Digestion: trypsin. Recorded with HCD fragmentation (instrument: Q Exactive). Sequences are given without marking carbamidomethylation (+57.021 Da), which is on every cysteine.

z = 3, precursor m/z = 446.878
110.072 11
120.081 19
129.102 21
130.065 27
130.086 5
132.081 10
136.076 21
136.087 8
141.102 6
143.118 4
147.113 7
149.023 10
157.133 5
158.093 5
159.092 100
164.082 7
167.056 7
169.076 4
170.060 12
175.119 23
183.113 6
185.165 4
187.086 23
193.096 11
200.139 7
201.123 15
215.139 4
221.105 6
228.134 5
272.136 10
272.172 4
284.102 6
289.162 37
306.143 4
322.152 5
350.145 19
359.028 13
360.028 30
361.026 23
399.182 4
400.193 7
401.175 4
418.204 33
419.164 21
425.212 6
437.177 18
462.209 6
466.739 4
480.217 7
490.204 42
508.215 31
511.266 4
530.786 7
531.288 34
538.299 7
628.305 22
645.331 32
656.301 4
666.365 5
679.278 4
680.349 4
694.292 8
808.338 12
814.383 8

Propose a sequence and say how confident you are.
(+26.02)-HGESAWNLENR
Reliability: fairly high, 90%

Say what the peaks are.
159.092 = imm(W), 490.204 = b5-H2O, 289.162 = y2, 531.288 = y4, 418.204 = y3, 645.331 = y5, 508.215 = b5, 175.119 = y1, 628.305 = y5-NH3, 419.164 = b4-H2O, 350.145 = b3, 437.177 = b4, 808.338 = b7, 110.072 = imm(H), 272.136 = y2-NH3, 136.087 = a1, 814.383 = y6-NH3, 694.292 = b6, 480.217 = a5, 164.082 = b1, 400.193 = y3-H2O, 200.139 = internal-NL-CO, 221.105 = b2, 158.093 = y1-NH3, 322.152 = a3, 228.134 = internal-NL, 401.175 = y3-NH3